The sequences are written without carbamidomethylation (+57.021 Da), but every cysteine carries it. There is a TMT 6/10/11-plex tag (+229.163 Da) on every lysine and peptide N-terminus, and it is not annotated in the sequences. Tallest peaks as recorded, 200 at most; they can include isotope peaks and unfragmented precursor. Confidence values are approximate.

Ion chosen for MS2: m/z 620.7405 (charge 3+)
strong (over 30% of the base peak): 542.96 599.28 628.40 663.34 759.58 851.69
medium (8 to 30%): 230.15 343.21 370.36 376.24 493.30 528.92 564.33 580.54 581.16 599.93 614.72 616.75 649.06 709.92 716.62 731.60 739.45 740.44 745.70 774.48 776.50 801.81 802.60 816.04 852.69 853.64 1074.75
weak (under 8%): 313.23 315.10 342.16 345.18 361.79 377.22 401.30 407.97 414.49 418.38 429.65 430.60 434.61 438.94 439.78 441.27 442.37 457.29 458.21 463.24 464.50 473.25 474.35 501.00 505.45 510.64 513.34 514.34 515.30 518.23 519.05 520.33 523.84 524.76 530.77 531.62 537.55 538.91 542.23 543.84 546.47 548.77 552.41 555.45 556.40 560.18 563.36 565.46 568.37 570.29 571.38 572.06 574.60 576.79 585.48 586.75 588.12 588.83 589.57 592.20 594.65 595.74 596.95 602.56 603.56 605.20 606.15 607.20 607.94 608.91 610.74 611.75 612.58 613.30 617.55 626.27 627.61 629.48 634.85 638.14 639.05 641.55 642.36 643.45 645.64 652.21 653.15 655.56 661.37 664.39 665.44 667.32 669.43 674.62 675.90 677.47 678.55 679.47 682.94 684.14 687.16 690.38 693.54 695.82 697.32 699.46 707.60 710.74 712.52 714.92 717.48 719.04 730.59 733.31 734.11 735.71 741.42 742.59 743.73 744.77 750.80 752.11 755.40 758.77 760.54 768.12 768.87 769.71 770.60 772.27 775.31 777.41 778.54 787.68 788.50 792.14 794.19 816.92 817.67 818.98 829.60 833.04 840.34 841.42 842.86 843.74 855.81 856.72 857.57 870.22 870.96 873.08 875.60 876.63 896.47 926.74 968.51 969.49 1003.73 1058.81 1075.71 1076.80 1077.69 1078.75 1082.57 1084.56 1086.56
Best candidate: LVADKVIVTSK
ID confidence: almost certain
Precursor error: -3.6 ppm
Intensity explained: 33%
Backbone bonds with an ion: 10 of 10
Protein match: Endoplasmin (Hsp90b1, Q66HD0)
Residues: 204-214
Organism: Rattus norvegicus
Neutral mass: 1859.200 Da
Termini: one end was not made by the enzyme
Peak labels:
* 343.21 = b1
* 376.24 = y1
* 377.22 = y1 isotope
* 442.37 = b2
* 463.24 = y2
* 493.30 = b5²⁺
* 513.34 = b3
* 542.96 = b6²⁺
* 564.33 = y3
* 565.46 = y3 isotope
* 599.28 = b7²⁺
* 614.72 = prec-H2O³⁺
* 616.75 = y7²⁺
* 628.40 = b4
* 629.48 = b4 isotope
* 649.06 = b8²⁺
* 663.34 = y4
* 664.39 = y4 isotope
* 709.92 = y9²⁺
* 759.58 = y10²⁺
* 776.50 = y5
* 777.41 = y5 isotope
* 875.60 = y6
* 876.63 = y6 isotope

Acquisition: Derived from Rattus norvegicus. Sample details: strain: Han Wistar (RjHan:WI); time: 12 weeks on diet; diet: CDAA and CSAA animals mixed in one TMT plex. enzyme=trypsin. The measurements used Orbitrap Fusion Lumos as the mass spectrometer and CID for fragmentation. Low-resolution MS/MS; allow 0.5 m/z on fragment masses.